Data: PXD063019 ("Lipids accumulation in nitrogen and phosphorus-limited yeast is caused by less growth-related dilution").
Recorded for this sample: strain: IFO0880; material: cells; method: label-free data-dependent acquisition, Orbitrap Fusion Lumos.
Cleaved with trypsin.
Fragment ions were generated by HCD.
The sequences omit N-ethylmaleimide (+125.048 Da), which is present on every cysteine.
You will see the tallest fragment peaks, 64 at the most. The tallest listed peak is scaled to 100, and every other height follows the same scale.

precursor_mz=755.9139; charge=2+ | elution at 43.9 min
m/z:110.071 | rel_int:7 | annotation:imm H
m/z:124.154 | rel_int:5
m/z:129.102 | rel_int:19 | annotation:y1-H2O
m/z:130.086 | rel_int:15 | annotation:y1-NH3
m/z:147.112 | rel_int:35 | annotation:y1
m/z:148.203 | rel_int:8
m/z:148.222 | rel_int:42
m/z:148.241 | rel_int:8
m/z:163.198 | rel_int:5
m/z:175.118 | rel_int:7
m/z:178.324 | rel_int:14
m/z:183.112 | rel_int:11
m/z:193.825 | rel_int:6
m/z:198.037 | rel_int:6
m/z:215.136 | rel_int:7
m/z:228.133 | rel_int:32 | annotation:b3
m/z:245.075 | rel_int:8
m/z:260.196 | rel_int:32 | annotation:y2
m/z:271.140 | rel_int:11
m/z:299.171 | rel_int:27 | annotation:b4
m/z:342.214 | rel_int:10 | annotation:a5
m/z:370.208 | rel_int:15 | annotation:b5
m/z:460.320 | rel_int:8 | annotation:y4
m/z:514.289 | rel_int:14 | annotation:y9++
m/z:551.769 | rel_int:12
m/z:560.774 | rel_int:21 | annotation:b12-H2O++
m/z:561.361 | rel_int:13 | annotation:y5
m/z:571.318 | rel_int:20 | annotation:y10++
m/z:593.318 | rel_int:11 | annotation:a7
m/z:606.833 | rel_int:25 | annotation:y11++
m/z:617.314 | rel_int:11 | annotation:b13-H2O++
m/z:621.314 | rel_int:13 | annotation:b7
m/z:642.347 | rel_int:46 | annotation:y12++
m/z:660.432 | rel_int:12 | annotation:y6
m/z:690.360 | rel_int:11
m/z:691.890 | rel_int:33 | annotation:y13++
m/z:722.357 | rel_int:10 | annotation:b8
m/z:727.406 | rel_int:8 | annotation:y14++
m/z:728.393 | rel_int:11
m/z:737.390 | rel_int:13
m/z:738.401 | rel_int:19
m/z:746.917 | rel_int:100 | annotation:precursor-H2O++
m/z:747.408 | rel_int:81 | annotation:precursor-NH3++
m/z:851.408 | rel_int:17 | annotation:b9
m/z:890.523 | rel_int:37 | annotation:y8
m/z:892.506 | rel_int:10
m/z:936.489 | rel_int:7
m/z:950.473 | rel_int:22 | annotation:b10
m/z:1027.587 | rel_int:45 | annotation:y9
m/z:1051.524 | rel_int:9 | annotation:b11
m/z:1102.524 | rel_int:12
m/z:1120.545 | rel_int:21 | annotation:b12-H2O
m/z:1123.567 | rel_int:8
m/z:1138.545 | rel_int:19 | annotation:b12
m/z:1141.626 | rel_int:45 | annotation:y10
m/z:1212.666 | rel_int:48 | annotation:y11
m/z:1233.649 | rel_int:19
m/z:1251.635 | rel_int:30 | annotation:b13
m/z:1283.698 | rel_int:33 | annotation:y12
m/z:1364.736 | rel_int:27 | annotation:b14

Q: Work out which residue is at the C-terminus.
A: That is lysine (K).

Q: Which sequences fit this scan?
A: GAVAANHTEVTSLIK
How sure: secure, 99%

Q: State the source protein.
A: Glycerol-3-phosphate dehydrogenase (FGENESH: predicted gene_14.256, A0A0K3CQV9, Rhodotorula toruloides), residues 272 to 286 (shared; other genes: 2).

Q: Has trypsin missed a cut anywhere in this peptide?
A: There are none.